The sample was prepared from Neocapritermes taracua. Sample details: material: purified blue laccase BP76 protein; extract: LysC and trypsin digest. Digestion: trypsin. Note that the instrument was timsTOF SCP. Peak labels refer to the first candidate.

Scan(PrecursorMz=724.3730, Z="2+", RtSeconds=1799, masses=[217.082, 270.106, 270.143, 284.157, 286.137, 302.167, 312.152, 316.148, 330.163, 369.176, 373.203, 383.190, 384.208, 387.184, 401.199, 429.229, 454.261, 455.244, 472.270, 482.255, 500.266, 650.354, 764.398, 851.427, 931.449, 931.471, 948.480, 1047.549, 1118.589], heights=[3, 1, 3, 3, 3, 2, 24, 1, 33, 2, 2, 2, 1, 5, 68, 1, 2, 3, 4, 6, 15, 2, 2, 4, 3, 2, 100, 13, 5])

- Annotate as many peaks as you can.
  y6 at 650.354, y7 at 764.398, y8 at 851.427, y9 at 948.480, y10 at 1047.549, y11 at 1118.589, b2 at 217.082, b3 at 330.163, b4 at 401.199, b5 at 500.266, y9-NH3 at 931.449, b3-H2O at 312.152, b4-H2O at 383.190, b5-H2O at 482.255, a3 at 302.167, a4 at 373.203, a5 at 472.270, int VPS at 284.157

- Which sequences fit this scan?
  DTIAVPSNGYAAIR
P(correct): 99%
Could also be: nothing close

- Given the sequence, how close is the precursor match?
  The theoretical m/z is 724.3806, which gives an error of -10.5 ppm.